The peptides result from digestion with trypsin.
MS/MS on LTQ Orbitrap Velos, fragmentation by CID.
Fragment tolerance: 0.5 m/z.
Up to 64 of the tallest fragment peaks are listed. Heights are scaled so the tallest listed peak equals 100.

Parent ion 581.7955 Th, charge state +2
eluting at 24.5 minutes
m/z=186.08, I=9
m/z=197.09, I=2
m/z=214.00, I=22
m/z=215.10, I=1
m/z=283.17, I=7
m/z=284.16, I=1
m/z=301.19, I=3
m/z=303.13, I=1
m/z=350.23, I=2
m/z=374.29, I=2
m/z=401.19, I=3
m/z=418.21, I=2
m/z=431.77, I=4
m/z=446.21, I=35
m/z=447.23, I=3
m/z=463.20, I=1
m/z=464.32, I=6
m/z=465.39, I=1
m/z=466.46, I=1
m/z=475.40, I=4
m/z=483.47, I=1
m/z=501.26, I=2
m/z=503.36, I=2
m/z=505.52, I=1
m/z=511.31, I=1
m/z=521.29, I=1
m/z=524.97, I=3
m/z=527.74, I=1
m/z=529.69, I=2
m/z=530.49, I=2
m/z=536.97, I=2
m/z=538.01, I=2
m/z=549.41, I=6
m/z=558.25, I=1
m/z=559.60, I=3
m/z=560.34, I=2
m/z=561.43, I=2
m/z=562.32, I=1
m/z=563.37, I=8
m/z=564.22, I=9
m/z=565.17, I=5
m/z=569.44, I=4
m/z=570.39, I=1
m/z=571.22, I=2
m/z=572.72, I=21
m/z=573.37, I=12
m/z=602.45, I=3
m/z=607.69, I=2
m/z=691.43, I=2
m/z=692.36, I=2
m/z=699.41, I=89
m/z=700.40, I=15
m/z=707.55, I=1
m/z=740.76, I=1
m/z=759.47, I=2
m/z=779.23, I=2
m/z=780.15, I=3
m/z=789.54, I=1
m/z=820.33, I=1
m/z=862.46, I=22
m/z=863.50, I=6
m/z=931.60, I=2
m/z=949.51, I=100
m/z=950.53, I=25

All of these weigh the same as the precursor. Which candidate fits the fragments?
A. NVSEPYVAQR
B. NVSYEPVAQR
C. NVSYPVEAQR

NVSYPVEAQR, choice C. Count of matched b and y ions: 11 for A, 14 for B and 16 for C.

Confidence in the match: 99%
Interpreted peaks: 949.51 y8, 699.41 y6, 446.21 b4-H2O, 950.53 y8 M+1, 862.46 y7, 214.00 b2, 572.72 precursor-H2O 2+, 700.40 y6 M+1, 186.08 a2, 283.17 b3-H2O, 464.32 b4, 863.50 y7 M+1, 475.40 y8 2+, 431.77 y7 2+, 602.45 y5, 524.97 y9 2+, 301.19 b3, 350.23 y6 2+, 465.39 b4 M+1